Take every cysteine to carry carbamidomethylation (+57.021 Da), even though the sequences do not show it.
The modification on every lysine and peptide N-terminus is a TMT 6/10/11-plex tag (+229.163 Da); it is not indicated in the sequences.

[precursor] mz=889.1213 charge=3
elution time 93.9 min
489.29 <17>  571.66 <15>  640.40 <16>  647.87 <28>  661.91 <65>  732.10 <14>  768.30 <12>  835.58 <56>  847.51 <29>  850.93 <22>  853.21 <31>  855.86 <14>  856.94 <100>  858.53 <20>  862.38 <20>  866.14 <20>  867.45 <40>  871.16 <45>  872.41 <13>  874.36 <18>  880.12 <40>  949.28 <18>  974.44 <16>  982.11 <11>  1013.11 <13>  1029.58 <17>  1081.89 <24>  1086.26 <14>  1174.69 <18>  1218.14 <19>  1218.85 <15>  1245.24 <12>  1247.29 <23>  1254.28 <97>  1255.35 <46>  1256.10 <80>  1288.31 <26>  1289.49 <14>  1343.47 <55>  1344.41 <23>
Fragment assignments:
- 640.40: y3 +YTK
- 768.30: y4 +Q
- 1029.58: y7 +GGF
- 1343.47: y10 +PCG
- 850.93: y11(2+) +K
- 974.44: y13(2+) +CS
- 1081.89: y15(2+) +SQ
- 661.91: b7(2+)
- 847.51: b11(2+)
- 949.28: b13(2+) +GF
- 1344.41: y10+i
Putative peptide: SWSQCSKPCGGGFQYTK
Certainty: 0.99
Molecular formula: C109[13C]12H184N27[15N]3O33S2
Explained intensity: 25%
Bond coverage: 8 of 16
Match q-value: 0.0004
Source protein: A disintegrin and metalloproteinase with thrombospondin motifs 3 (ADAMTS3, O15072)
Organism: Homo sapiens
Neutral mass: 2664.342 Da
Stretches of unproven order: S1-W2, S3-Q4, C5-S6, P8-G10, G12-F13, Y15-K17

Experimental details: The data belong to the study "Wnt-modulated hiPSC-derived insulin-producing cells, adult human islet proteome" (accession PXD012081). Sample source (organism): Homo sapiens. Experimental condition: run type: fraction series; material: hiPSC-derived pancreatic endocrine cells and adult pancreatic islets (mixed in TMT pool); extract: basic pH reversed-phase peptide fraction. Proteolysis was carried out with trypsin. The mass spectrometer used was Orbitrap Fusion, with CID as the fragmentation method. Expect fragment mass errors of up to 0.5 m/z.